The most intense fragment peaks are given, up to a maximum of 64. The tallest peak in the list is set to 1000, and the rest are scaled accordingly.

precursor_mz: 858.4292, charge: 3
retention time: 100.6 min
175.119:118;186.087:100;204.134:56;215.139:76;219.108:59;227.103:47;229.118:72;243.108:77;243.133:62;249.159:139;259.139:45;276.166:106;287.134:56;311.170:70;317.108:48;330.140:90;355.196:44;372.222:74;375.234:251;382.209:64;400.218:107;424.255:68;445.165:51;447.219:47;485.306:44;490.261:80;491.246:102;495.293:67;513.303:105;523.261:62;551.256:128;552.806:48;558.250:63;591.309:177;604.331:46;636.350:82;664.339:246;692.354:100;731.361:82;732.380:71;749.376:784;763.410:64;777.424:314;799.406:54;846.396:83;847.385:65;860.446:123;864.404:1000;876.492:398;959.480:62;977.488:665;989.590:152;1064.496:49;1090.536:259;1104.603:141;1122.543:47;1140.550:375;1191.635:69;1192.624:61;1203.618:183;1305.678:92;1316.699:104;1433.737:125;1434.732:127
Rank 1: LENGHLLVLDSGGQYLDGTTDVTR, 0.99
Modifications: none | Molecular formula: C110H177N31O40 | Calculated monoisotopic mass: 2572.2769 Da | Error: -4.3 ppm | Explained intensity: 73% | Bonds covered: 19 of 23 | Taxon: Ruegeria pomeroyi | Observed mass: 2572.266 Da | Order taken from the database: L1-E2, N3-H5
Fragment matches: y8 = 864.404, y7 = 749.376, y9 = 977.488, b8 = 876.492, y10 = 1140.550, b7 = 777.424, y3 = 375.234, b6 = 664.339, y5 = 591.309, b10 = 1104.603, b5 = 551.256, b14 13C = 1434.732, b14 = 1433.737, y1 = 175.119, y2 = 276.166, GQ internal = 186.087, y6 = 692.354, b13 = 1305.678, SGGQ internal = 330.140, y8-18 = 846.396, a6 = 636.350, y7-18 = 731.361, y4 = 490.261, GGQ internal = 243.108, a2 = 215.139, LD internal = 229.118, b11 = 1191.635, b9^2+ = 495.293, y8-17 = 847.385, y9-18 = 959.480, b2 = 243.133, a5 = 523.261, b10^2+ = 552.806, DSGG internal = 317.108, y10-18 = 1122.543, y2-17 = 259.139
Looks chimeric with: ASAGLLITEGAQISAEGK (2+, m/z 858.46): y2 = 204.134, b4 = 287.134, b5 = 400.218, y5 = 491.246, b6 = 513.303, y6 = 604.331, y9 = 860.446, y11 = 1090.536, y12 = 1203.618, y13 = 1316.699

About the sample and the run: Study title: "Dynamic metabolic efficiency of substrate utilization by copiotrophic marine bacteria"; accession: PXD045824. The study covers Alteromonas macleodii and Ruegeria pomeroyi DSS-3. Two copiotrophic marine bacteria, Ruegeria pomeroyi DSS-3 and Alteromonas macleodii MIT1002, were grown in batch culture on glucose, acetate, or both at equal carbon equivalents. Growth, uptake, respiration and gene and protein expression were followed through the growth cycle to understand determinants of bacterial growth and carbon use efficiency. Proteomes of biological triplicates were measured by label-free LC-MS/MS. Conditions of this sample: strain: DSS-3; material: cells; medium: acetate. The proteins had been digested by trypsin. Instrument for these spectra: Orbitrap Fusion.